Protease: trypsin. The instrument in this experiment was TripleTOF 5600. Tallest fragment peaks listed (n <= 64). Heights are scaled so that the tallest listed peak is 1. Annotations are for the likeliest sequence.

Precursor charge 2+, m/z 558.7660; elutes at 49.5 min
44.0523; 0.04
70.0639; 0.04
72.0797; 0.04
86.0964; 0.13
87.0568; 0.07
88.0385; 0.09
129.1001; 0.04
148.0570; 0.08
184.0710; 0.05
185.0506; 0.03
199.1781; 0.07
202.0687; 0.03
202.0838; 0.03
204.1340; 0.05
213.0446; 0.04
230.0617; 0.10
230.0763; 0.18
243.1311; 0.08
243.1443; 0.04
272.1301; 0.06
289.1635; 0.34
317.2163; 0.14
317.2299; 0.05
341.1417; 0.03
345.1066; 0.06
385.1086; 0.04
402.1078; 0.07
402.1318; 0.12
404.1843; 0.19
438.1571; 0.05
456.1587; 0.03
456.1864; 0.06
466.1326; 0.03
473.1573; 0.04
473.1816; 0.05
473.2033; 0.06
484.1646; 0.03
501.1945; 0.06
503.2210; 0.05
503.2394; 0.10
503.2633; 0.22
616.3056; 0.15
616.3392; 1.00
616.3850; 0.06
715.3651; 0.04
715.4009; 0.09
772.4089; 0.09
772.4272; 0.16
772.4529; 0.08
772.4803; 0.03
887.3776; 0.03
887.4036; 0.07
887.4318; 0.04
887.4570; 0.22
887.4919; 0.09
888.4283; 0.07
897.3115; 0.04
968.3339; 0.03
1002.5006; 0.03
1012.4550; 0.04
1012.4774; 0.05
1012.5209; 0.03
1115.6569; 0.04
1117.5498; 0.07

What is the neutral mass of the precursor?
Neutral mass: 1115.517 Da; formula: (m/z − 1.00728) × 2.

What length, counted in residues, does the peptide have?
Residues: 10.

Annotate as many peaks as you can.
289.1635 y2 +NR, 404.1843 y3 +D, 503.2633 y4 +V, 616.3392 y5 +L, 715.4009 y6 +V, 772.4272 y7 +G, 887.4570 y8 +D, 1002.5006 y9 +D, 230.0763 b2 +ND, 345.1066 b3 +D, 402.1318 b4 +G, 501.1945 b5 +V, 272.1301 y2-17, 213.0446 b2-17, 385.1086 b4-17, 484.1646 b5-17, 87.0568 a1, 202.0838 a2, 473.2033 a5, 72.0797 imm V, 86.0964 imm L/I, 88.0385 imm D

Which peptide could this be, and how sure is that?
NDDGVLVDNR
Estimated probability: 99%
Runners-up: n/a